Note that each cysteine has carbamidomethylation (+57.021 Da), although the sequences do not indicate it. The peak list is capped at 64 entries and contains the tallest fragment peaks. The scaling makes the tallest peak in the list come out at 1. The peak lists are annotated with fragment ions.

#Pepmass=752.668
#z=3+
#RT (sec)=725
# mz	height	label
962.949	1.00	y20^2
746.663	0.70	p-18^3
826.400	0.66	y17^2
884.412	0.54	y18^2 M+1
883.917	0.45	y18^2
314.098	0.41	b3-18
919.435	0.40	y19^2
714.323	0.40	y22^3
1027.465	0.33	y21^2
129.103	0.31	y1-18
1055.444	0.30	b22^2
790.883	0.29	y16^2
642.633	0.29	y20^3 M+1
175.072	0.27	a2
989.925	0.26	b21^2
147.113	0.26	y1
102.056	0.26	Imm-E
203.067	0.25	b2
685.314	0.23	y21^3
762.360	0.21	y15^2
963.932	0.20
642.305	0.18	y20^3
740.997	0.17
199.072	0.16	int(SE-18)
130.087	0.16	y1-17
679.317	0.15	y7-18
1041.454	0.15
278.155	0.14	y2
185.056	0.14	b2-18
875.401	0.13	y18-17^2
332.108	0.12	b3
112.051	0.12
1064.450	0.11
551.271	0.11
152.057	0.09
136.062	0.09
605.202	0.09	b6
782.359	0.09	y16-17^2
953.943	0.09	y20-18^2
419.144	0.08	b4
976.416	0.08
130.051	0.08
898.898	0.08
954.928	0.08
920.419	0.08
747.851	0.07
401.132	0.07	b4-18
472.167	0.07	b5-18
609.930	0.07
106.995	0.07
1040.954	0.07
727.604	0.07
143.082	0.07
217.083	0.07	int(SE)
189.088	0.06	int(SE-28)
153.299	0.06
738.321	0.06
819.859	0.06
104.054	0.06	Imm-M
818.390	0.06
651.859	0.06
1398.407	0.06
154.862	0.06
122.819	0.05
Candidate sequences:
* DSESADAGGAQRGNSRASSSSMK: 90%
Theoretical neutral mass: 2254.9833 Da
Bond coverage: 10 of 22
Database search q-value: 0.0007
Residues whose order the peaks leave open: G9-S21

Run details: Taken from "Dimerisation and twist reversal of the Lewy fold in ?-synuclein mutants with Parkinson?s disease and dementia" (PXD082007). The sample originates from Homo sapiens. Sample conditions: material: brain; extract: sarkosyl-insoluble fraction; clinical group: Parkinson's disease; method: label-free LC-MS/MS, Q Exactive Plus. Cleaved with trypsin. MS/MS fragmentation: HCD.